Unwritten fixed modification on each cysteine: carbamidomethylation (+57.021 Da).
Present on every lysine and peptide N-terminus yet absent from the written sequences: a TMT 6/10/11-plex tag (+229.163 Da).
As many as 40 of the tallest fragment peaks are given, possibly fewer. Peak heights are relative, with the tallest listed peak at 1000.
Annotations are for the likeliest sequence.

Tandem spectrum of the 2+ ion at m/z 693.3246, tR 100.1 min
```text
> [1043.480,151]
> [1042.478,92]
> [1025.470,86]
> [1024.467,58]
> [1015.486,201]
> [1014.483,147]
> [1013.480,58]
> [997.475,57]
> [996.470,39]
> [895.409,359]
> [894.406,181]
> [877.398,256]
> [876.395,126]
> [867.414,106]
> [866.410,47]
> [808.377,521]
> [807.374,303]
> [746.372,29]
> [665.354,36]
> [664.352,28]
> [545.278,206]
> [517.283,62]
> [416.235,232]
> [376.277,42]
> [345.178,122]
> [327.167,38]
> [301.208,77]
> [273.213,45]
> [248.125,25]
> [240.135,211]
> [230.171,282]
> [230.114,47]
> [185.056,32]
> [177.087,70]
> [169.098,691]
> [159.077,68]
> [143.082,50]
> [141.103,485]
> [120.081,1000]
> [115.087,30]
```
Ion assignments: 120.081 imm(F), 159.077 y2-18, 177.087 y2, 230.114 y3-18, 230.171 whole tag, 240.135 internal-PAA, 248.125 y3, 273.213 a1, 301.208 b1, 327.167 y4-18, 345.178 y4, 416.235 b2, 517.283 a3, 545.278 b3, 807.374 b5, 866.410 a6, 876.395 b6-18, 894.406 b6
Sequences that fit: {"ADEFDSFPAAS": 0.99}
Chemical formula: C59[13C]4H89N12[15N]O22
Error: -0.2 ppm
Backbone bonds with an ion: 8 of 10
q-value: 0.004
Species: Saccharomyces cerevisiae
Order not shown by the fragments: F4-D5, A10-S11

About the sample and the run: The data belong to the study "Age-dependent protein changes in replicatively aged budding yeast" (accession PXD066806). Taxonomy: Saccharomyces cerevisiae. The study asks which nuclear proteins change in abundance in the earliest stages of replicative aging in budding yeast. Nuclei from young daughter cells (about 0-2 generations) and moderately aged mother cells (about 6-7 generations) from mini-chemostat aging devices were compared by TMT proteomics, with 5 biological replicates per group multiplexed together. Sample details: strain: BY4743 (diploid); material: isolated nuclei. Proteolysis: trypsin. Instrument for these spectra: Q Exactive.